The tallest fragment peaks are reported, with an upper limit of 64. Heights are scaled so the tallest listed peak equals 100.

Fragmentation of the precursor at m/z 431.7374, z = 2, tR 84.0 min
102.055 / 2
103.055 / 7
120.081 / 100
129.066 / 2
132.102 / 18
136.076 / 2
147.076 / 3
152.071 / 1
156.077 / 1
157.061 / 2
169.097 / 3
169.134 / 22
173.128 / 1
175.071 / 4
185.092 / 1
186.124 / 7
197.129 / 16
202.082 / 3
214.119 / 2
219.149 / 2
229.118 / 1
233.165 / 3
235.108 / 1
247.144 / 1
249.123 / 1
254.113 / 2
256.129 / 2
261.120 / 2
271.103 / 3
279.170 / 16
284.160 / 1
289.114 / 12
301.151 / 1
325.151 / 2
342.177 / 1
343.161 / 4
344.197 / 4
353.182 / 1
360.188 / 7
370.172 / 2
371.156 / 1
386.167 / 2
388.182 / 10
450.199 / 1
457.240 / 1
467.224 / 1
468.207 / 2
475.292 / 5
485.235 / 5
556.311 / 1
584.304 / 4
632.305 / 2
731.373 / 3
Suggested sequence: SSNVPVFI
Conf.: secure, 99%
PTMs: none
Monoisotopic mass: 861.4596 Da
Precursor mass error: +0.7 ppm
Matched intensity: 86%
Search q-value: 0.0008
Observed mass: 861.460 Da
Termini: one end was not made by the enzyme
Annotation: 120.081 -> immonium F; 132.102 -> y1; 147.076 -> a2; 157.061 -> b2-H2O; 169.134 -> internal VP-CO; 175.071 -> b2; 186.124 -> internal NV-CO; 197.129 -> internal VP; 202.082 -> internal SN; 214.119 -> internal NV; 219.149 -> internal VF-CO; 247.144 -> internal VF; 261.120 -> a3; 271.103 -> b3-H2O; 279.170 -> y2; 289.114 -> b3; 301.151 -> internal SNV; 344.197 -> internal PVF; 360.188 -> a4; 370.172 -> b4-H2O; 371.156 -> b4-NH3; 388.182 -> b4; 457.240 -> a5; 467.224 -> b5-H2O; 468.207 -> b5-NH3; 475.292 -> y4; 485.235 -> b5; 556.311 -> a6; 584.304 -> b6; 731.373 -> b7

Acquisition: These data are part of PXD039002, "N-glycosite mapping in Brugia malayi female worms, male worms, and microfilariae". This one is from Brugia malayi. enzyme=trypsin. Acquisition: HCD on Q Exactive.